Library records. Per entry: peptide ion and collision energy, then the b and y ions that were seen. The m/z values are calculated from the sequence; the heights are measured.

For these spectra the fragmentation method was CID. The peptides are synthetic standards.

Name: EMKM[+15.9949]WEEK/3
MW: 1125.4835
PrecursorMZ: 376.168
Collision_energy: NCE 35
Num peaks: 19
138.581 3 y2 2+
147.113 71 y1
195.096 180 b3 2+
203.103 52 y3 2+
261.090 20 b2
276.155 410 y2
296.142 523 y4 2+
361.654 107 b5 2+
389.185 49 b3
405.198 999 y3
426.175 848 b6 2+
433.707 21 y6 2+
490.696 105 b7 2+
499.228 95 y7 2+
536.221 22 b4
591.277 958 y4
722.300 14 b5
738.313 1 y5
851.343 1 b6

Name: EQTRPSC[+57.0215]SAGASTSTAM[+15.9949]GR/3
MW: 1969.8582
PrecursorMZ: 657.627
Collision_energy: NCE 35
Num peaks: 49
232.140 52 y2
258.108 27 b2
258.132 27 b4 2+
276.134 12 y5 2+
319.650 18 y6 2+
350.175 4 b6 2+
359.156 8 b3
370.174 23 y7 2+
379.176 121 y3
413.690 76 y8 2+
430.190 15 b7 2+
449.208 24 y9 2+
450.213 446 y4
473.706 37 b8 2+
477.719 26 y10 2+
509.225 262 b9 2+
513.238 19 y11 2+
515.257 87 b4
537.735 127 b10 2+
551.261 440 y5
573.254 999 b11 2+
612.310 76 b5
616.770 560 b12 2+
636.769 142 y13 2+
638.293 750 y6
667.294 266 b13 2+
680.285 6 y14 2+
699.342 19 b6
710.810 279 b14 2+
728.811 67 y15 2+
739.340 421 y7
761.334 275 b15 2+
796.852 136 b16 2+
826.372 527 y8
857.386 122 y17 2+
859.373 25 b7
870.370 203 b17 2+
897.409 48 y9
898.881 58 b18 2+
921.415 44 y18 2+
946.405 26 b8
954.431 166 y10
1017.442 73 b9
1025.468 21 y11
1074.463 21 b10
1112.500 21 y12
1145.500 62 b11
1232.532 23 b12
1333.580 8 b13

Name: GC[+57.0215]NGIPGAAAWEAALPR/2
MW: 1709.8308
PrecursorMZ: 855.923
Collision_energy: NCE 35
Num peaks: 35
272.172 27 y2
332.102 8 b3
385.256 29 y3
389.124 11 b4
456.293 21 y4
457.248 102 y8 2+
502.208 97 b5
527.330 17 y5
528.285 9 y10 2+
556.796 3 y11 2+
599.261 7 b6
605.322 37 y12 2+
656.282 24 b7
656.373 24 y6
661.864 8 y13 2+
690.375 9 y14 2+
727.319 22 b8
747.397 7 y15 2+
798.356 22 b9
827.412 61 y16 2+
842.452 28 y7
869.393 10 b10
913.489 31 y8
984.526 42 y9
1055.473 25 b11
1055.563 25 y10
1112.585 18 y11
1184.515 17 b12
1209.637 999 y12
1255.552 12 b13
1322.722 7 y13
1326.590 25 b14
1379.743 11 y14
1439.674 40 b15
1493.786 1 y15

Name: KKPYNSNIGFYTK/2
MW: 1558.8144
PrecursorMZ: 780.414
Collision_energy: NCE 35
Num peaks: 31
248.160 28 y2
257.197 52 b2
354.250 22 b3
411.224 73 y3
465.240 25 y8 2+
473.261 41 b8 2+
501.772 61 b9 2+
517.313 47 b4
522.261 21 y9 2+
558.292 50 y4
603.793 13 y10 2+
615.314 163 y5
631.356 56 b5
652.320 345 y11 2+
656.838 39 b11 2+
707.362 234 b12 2+
716.367 891 y12 2+
718.388 96 b6
728.398 39 y6
832.431 20 b7
842.441 19 y7
929.473 83 y8
945.515 66 b8
1002.537 30 b9
1043.516 89 y9
1149.605 62 b10
1206.579 37 y10
1303.632 999 y11
1312.668 29 b11
1413.716 16 b12
1431.727 32 y12

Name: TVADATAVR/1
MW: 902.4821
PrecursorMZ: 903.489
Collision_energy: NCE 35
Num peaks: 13
272.160 2 b3
274.187 4 y2
345.224 16 y3
387.187 8 b4
446.272 19 y4
458.225 47 b5
517.309 999 y5
559.272 12 b6
630.309 17 b7
632.336 37 y6
703.373 11 y7
729.378 12 b8
802.442 10 y8